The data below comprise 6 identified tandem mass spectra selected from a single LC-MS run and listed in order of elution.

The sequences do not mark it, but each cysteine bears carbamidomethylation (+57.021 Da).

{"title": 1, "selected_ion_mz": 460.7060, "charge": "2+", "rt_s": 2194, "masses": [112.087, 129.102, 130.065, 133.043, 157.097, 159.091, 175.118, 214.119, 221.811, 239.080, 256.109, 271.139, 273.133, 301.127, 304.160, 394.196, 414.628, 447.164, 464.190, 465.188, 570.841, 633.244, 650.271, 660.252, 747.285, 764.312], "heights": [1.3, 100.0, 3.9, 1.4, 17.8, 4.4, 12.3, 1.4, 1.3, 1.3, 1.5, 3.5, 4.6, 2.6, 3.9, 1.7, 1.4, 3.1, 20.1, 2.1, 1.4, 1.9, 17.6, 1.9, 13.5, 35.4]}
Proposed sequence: GVNWCER
Posterior probability: 99%
Peak assignments:
ion	m/z
a2	129.102
y5	764.312
y3	464.190
b2	157.097
y4	650.271
y5-NH3	747.285
y1	175.118
int. NW-CO	273.133
imm W	159.091
y2	304.160
b3	271.139
y3-NH3	447.164
int. NW	301.127
y4-NH3	633.244
int. VN	214.119
imm C(cam)	133.043
imm R-NH3	112.087

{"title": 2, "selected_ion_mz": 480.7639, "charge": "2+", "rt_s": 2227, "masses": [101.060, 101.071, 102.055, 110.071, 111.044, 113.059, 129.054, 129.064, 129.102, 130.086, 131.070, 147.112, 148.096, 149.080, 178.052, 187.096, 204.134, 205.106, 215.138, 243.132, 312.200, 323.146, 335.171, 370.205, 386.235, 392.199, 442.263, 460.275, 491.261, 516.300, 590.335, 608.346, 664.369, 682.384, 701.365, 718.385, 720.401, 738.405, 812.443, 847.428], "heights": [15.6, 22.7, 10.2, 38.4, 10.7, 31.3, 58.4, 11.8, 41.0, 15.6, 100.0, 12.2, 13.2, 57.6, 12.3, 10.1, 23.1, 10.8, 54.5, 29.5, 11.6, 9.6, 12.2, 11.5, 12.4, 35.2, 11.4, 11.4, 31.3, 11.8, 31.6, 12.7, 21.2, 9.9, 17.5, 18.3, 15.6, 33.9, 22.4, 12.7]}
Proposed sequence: IEQVVGMGK
Posterior probability: 99%
Peak assignments:
ion	m/z
a2	215.138
y1-H2O	129.102
y4	392.199
y6	590.335
y5	491.261
b2	243.132
y2	204.134
imm Q	101.071
y7	718.385
y7-NH3	701.365
y1-NH3	130.086
y8	847.428
b6-H2O	608.346
y3	335.171
y1	147.112
imm E	102.055

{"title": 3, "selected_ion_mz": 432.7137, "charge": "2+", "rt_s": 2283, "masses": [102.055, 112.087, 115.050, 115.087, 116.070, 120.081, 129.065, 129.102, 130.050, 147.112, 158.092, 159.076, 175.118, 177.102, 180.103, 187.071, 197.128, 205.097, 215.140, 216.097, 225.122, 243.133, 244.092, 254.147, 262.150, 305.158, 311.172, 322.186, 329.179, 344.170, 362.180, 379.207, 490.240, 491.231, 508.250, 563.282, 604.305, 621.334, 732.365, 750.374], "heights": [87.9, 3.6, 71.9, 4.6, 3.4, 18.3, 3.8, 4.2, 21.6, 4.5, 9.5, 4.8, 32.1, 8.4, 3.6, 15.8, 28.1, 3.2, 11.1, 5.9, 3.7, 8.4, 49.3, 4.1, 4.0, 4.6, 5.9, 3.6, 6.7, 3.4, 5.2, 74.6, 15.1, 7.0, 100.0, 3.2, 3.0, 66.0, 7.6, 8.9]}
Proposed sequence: GGEIEGFR
Posterior probability: 99%
Peak assignments:
ion	m/z
y4	508.250
imm E	102.055
y3	379.207
b2	115.050
y5	621.334
b3	244.092
y1	175.118
imm F	120.081
int. GE	187.071
y4-H2O	490.240
int. EI-CO	215.140
y1-NH3	158.092
y6	750.374
int. EI	243.133
int. GF-CO	177.102
y6-H2O	732.365
a3	216.097
y5++	311.172
y3-NH3	362.180
int. GE-CO	159.076
y2-NH3	305.158
int. EI-H2O	225.122
y2	322.186
imm R-NH3	112.087
int. GF	205.097
y5-NH3	604.305

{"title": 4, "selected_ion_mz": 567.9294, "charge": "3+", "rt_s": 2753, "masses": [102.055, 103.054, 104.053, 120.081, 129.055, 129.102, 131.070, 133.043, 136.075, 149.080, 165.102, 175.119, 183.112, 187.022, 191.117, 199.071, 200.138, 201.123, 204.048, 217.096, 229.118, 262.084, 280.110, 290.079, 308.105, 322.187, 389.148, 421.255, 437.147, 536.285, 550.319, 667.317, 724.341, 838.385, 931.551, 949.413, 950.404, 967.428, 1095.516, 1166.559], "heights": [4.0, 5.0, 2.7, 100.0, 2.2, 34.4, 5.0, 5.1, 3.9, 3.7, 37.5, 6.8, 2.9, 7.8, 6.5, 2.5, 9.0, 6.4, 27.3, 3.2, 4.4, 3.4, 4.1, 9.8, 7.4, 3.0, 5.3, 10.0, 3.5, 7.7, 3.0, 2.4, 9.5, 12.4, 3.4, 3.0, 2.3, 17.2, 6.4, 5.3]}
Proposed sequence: FCEVAKENGMDVFR
Posterior probability: 99%
Peak assignments:
ion	m/z
imm F	120.081
y8	967.428
y7	838.385
y3	421.255
int. CE	290.079
y6	724.341
int. AK	200.138
y4	536.285
b2	308.105
y1	175.119
int. EV-CO	201.123
y9	1095.516
int. CEV	389.148
y10	1166.559
imm C(cam)	133.043
int. EV	229.118
a2	280.110
imm E	102.055
b3	437.147
int. CE-CO	262.084
y8-H2O	949.413
y2	322.187
imm M	104.053
y5	667.317
y8-NH3	950.404

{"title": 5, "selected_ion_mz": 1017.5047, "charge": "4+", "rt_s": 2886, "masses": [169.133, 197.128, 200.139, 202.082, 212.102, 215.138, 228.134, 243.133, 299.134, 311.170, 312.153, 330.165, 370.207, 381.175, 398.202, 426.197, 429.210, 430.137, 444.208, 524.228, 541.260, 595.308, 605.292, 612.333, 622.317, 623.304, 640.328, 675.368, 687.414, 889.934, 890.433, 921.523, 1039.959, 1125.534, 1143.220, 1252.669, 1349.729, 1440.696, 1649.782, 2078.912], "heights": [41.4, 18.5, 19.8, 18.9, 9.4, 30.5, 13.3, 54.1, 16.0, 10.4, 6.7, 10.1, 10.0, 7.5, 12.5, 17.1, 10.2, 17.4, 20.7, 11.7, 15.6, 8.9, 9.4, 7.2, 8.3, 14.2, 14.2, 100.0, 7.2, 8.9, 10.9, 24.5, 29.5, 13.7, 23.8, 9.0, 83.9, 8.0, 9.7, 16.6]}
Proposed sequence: IESNPVPGGTYSALCIKDEEKPCGDPPSFPHTILQGR
Posterior probability: 90%
Peak assignments:
ion	m/z
y12++	675.368
y12	1349.729
b2	243.133
int. PV-CO	169.133
a2	215.138
y8	921.523
y31+++	1143.220
b4	444.208
int. SN	202.082
int. PV	197.128
int. PCGD	430.137
b4-H2O	426.197
int. SNP	299.134
b5	541.260
b6	640.328
b6-NH3	623.304
int. SNPV	398.202
b5-NH3	524.228
y16++ isotope	890.433
int. NPV	311.170
int. PPSF	429.210
b3	330.165
int. NP	212.102
y11	1252.669
y16++	889.934
b6-H2O	622.317
y6	687.414
a6	612.333
b3-H2O	312.153

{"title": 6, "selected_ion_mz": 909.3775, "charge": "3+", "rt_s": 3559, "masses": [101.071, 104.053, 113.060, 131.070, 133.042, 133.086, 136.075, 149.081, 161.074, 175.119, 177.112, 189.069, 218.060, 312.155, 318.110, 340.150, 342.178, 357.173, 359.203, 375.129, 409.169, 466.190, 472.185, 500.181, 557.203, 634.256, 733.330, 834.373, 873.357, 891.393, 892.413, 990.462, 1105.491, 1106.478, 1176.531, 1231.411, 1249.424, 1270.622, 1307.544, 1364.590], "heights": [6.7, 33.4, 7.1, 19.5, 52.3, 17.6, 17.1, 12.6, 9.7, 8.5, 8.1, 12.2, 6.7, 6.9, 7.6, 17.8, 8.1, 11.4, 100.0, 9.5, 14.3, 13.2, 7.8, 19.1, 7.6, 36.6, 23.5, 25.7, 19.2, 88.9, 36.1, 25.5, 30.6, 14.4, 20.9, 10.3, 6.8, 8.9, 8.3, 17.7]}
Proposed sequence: [-17.0265]-QDLCGSQTCDTLGMADVGTVCDPSR
Posterior probability: 99%
Peak assignments:
ion	m/z
y3	359.203
y8	891.393
imm C(cam)	133.042
y5	634.256
imm M	104.053
y10	1105.491
y7	834.373
y9	990.462
y6	733.330
y11	1176.531
b4	500.181
b3	340.150
y13	1364.590
int. GM	189.069
b11-H2O	1231.411
int. GM-CO	161.074
y1	175.119
y3-NH3	342.178
a4	472.185
int. MAD	318.110
b5	557.203
a3	312.155
b11	1249.424
int. CG	218.060
imm Q	101.071

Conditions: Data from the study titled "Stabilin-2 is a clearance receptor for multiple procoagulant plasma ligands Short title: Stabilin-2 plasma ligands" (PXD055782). Taxon: Homo sapiens. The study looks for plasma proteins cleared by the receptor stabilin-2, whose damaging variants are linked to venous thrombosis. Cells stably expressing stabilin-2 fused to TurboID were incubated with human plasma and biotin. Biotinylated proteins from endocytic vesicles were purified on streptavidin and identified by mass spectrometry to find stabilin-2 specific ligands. Recorded for this sample: material: cultured cells incubated with human plasma; treatment: human plasma and biotin (TurboID proximity labeling); extract: streptavidin pull-down of biotinylated proteins. Proteolytic enzyme: trypsin. Run on Q Exactive, fragmented with HCD.